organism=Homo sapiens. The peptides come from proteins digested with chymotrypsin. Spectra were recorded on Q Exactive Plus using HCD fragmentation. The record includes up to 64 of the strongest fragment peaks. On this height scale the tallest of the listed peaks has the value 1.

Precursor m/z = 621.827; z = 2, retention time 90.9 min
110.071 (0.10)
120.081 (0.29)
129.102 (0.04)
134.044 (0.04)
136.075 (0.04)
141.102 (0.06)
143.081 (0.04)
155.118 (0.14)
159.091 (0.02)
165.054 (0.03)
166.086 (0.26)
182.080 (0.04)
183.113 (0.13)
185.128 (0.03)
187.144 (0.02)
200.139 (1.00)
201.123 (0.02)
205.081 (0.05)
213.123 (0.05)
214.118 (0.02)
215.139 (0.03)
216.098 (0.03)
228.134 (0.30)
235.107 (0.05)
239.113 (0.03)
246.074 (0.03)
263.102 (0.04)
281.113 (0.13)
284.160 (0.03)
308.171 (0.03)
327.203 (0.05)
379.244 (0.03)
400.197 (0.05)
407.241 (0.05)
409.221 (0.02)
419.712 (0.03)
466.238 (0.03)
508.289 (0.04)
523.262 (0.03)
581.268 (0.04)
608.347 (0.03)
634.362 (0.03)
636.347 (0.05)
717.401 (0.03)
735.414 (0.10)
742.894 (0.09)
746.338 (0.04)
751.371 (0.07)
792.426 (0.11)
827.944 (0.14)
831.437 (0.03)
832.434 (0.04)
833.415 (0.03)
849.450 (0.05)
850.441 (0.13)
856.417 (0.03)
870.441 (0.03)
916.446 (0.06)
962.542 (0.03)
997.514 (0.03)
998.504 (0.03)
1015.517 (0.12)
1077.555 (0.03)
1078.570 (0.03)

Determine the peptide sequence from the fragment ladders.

The precursor at m/z 621.827, charge 2+, has a neutral mass of 1241.639 Da.

y-ion series, C-terminus onward, starting at 19.018 (water plus a proton):
y1 166.086: +147.068 = F
y2 281.113: +115.027 = D
y 746.338: +465.225 = a gap that this step does not resolve
y 916.446: +170.108 = a gap consistent with A + V, or G + L/I
y 1015.517: +99.071 = V
Difference between MH+ and the last y ion: 227.13 = a gap consistent with A + R, or L/I + N, or Q + V

The b series is read from the N-terminus and starts from a proton (1.007):
b2 228.134: +227.127 = a gap consistent with A + R, or L/I + N, or Q + V
b3 327.203: +99.069 = V
b 634.362: +307.159 = a gap that this step does not resolve
b 735.414: +101.052 = T
b 849.450: +114.036 = N
b 962.542: +113.092 = L/I
b 1077.555: +115.013 = D
From the final b ion to the whole peptide (MH+ minus water): 147.08 = F

Joining the ladders at b 634.362 and y 746.338: 137.05 = H

So far the sequence reads <gap 227.127>V<gap 170.108>HTNLDF, with masses in place of the unread parts. L is written for L/I.

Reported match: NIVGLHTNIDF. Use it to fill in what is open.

227.127 Da is NI, whose residues add up to 227.127.
170.108 Da is GL, whose residues add up to 170.106.
Peptide mass: 1241.640 Da (calculated).

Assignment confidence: secure
Identified fragments:
200.139,a2
228.134,b2
120.081,immonium F
166.086,y1
281.113,y2
1015.517,y9
735.414,b7
110.071,immonium H
916.446,y8
849.450,b8
407.241,internal-VGLH
327.203,b3
746.338,y6
832.434,b8-NH3
263.102,y2-H2O
216.098,internal-TN
962.542,b9
997.514,y9-H2O
466.238,internal-LHTN
239.113,internal-HT
998.504,y9-NH3
1077.555,b10
717.401,b7-H2O
308.171,internal-GLH
634.362,b6
831.437,b8-H2O
409.221,internal-GLHT